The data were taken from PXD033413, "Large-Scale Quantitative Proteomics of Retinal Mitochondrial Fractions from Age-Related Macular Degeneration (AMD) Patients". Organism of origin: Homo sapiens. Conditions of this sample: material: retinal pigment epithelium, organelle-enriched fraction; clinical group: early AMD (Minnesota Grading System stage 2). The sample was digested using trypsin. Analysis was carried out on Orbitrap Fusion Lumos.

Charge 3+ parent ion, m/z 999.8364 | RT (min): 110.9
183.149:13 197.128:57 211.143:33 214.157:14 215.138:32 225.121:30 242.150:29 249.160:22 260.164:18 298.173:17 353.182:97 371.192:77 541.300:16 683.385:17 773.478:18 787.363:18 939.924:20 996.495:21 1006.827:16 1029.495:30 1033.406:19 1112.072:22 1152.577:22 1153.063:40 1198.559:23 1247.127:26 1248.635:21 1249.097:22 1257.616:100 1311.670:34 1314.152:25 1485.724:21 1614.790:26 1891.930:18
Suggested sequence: ELQLPLSYYYIESSHNTYLTGHQLK
Posterior probability: 90%
Chemical formula: C138H205N33O42; Precursor error: -1.5 ppm; Intensity explained: 62%; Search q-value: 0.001; Source protein: 1-phosphatidylinositol 4,5-bisphosphate phosphodiesterase epsilon-1 (PLCE1, Q9P212); Position in protein: 1393-1417; Protein's organism: Homo sapiens; Neutral mass: 2996.487 Da; Residues whose order the peaks leave open: E1-Q3, P5-I11, H15-L19, T20-K25
Fragment annotation:
mz,ion
183.15,internal LP-CO
211.14,internal LP
214.16,internal LQ-CO
215.14,a2
225.12,b2-H2O
242.15,internal LQ
298.17,internal PLS
353.18,b3-H2O
371.19,b3
683.39,y6
787.36,internal PLSYYY
1248.64,y21-H2O^2
1249.10,y21-NH3^2
1257.62,y21^2
1311.67,y11
1314.15,y22^2
1485.72,y13
1614.79,y14